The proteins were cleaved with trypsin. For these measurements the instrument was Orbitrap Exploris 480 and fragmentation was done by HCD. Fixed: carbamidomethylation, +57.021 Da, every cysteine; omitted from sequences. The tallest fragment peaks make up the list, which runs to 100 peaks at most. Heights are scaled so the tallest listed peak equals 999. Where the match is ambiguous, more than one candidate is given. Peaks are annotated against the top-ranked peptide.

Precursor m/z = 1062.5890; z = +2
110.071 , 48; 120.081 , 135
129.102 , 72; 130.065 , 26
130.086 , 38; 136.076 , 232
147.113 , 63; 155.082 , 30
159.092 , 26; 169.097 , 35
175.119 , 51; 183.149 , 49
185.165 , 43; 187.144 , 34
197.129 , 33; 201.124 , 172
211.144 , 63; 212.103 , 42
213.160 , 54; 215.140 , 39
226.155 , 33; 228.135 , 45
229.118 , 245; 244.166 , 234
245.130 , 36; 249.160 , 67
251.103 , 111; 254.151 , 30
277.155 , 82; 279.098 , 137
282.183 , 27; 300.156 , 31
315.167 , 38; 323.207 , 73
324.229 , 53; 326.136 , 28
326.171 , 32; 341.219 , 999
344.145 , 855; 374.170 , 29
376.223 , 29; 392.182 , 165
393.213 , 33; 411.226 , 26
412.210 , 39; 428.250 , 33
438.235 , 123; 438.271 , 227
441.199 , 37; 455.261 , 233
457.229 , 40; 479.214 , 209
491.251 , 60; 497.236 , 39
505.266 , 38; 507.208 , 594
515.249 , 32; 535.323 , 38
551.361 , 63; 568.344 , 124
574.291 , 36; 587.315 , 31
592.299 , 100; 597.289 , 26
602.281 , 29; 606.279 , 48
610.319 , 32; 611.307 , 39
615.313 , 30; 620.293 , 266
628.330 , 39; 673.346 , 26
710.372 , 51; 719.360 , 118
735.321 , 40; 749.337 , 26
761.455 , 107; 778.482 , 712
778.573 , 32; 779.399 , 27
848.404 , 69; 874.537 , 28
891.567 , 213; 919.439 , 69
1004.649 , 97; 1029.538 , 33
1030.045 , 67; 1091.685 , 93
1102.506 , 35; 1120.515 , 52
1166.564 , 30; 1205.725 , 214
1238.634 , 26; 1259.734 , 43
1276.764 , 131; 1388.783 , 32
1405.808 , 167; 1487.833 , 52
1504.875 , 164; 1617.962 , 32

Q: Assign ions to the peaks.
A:
- y1, 147.113
- y2, 244.166
- y3, 341.219
- y4, 455.261
- y5, 568.344
- y7, 778.482
- y8, 891.567
- y9, 1004.649
- y10, 1091.685
- y11, 1205.725
- y12, 1276.764
- y13, 1405.808
- y14, 1504.875
- y15, 1617.962
- b2, 229.118
- b3, 344.145
- b4, 507.208
- b5, 620.293
- b6, 719.360
- b7, 848.404
- b8, 919.439
- b10, 1120.515
- y1-H2O, 129.102
- y1-NH3, 130.086
- y2-H2O, 226.155
- y3-H2O, 323.207
- y4-NH3, 438.235
- y7-NH3, 761.455
- y8-NH3, 874.537
- y12-NH3, 1259.734
- y13-NH3, 1388.783
- b3-H2O, 326.136
- b5-H2O, 602.281
- b10-H2O, 1102.506
- a2, 201.124
- a4, 479.214
- a5, 592.299
- int LP-CO, 183.149
- int IV-CO, 185.165
- int LP, 211.144
- int NP, 212.103
- int IV, 213.160
- int LN, 228.135
- int YI-CO, 249.160
- int DY-CO, 251.103
- int YI, 277.155
- int DY, 279.098
- int VEA, 300.156
- int NSL, 315.167
- int LLP, 324.229
- int YIV, 376.223
- int LDY, 392.182
- int NSLL, 428.250
- int PILN, 438.271
- int DYIV, 491.251
- int LDYI, 505.266
- int PILNP, 535.323
- Y immonium, 136.076

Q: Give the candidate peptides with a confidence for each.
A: DLDYIVEANSLLPILNPPK (0.90)